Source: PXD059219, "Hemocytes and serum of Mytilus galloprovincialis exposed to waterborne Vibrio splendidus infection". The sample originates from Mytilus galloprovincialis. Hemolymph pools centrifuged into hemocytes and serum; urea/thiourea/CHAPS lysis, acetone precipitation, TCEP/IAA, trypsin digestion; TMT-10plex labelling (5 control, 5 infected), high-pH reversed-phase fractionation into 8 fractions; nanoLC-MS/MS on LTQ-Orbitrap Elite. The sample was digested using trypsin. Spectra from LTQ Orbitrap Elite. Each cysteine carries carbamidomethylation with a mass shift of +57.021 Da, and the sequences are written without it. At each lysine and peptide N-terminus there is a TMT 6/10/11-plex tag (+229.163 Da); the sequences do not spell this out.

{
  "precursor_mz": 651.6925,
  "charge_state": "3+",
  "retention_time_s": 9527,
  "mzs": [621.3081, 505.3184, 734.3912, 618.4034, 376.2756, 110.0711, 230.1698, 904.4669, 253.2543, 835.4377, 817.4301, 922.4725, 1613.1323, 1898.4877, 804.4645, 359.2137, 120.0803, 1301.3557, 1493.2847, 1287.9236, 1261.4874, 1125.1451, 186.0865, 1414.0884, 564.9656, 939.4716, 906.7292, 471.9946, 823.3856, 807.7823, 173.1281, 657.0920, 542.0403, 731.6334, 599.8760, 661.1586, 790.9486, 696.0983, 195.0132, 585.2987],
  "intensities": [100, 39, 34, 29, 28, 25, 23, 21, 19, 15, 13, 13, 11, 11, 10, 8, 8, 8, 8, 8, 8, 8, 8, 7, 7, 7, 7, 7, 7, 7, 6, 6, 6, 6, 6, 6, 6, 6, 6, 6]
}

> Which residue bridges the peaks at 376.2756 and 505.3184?
The gap is 129.0428, which matches glutamate (E), residue mass 129.0426.

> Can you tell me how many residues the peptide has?
The peptide has 13 residues.

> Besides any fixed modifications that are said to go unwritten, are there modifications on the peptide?
None to report.

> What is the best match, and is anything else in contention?
EFDLTSLNADLEK
Confidence in the match: very strong

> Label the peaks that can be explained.
621.3081  b3
505.3184  y2
734.3912  b4
618.4034  y3
376.2756  y1
230.1698  tag ion
904.4669  b6-H2O
835.4377  b5
817.4301  b5-H2O
922.4725  b6
804.4645  y5
359.2137  b1
120.0803  F immonium
186.0865  internal-NA

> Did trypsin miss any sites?
No missed cleavages.